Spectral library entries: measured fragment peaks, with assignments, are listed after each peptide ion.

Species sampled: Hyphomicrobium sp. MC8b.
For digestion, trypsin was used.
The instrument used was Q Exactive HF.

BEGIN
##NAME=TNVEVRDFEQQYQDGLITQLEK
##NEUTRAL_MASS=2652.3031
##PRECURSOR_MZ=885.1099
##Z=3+
mz	Int. (%)	assignment
212.995	11
216.098	100	b_2
230.113	23	internal TQ
240.097	16
247.107	12
258.145	17	y_2-18
276.154	14	y_2
286.138	10	internal DGL
292.129	12	internal QY
315.165	20	b_3
343.197	20	internal ITQ
389.239	24	y_3
397.172	11
500.270	21	y_4-17
517.299	17	y_4
618.346	58	y_5
731.433	31	y_6
776.365	10
814.403	13	b_7
875.418	10
901.535	41	y_8
904.417	13
933.474	10	a_8
961.474	17	b_8
1016.564	40	y_9
1032.460	14
1062.520	15	a_9
1073.479	11	b_9-17
1090.517	58	b_9
1127.597	27	y_10-17
1131.527	12
1132.551	12
1144.623	21	y_10
1190.572	13
1218.570	40	b_10
1307.685	18	y_11
1308.664	13
1318.634	21	a_11
1346.628	29	b_11
1482.678	10
END
Confidence: 0.99

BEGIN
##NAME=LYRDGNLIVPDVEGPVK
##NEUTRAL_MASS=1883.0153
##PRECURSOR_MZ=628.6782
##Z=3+
mz	Int. (%)	assignment
130.065	30
136.076	59	Y immonium
147.113	44	y_1
157.134	29
169.133	71
175.119	68
185.128	28
197.128	24
199.181	29
201.123	16
212.103	15
213.087	27
217.136	27	b_3^2
222.095	16
226.118	30
244.165	37
267.116	39
288.202	40
305.648	25
372.224	56
400.255	41	y_4
402.720	28
414.234	15
543.777	16
580.308	30
678.356	27
706.350	44
719.350	53	b_6
743.396	28	y_7
777.414	28
804.434	79	y_15^2
807.430	27
827.459	30
832.430	100	b_7
840.447	83	y_8
917.518	32	a_8
945.517	48	b_8
961.509	63
1016.582	23
1033.526	46
END
Confidence: 0.99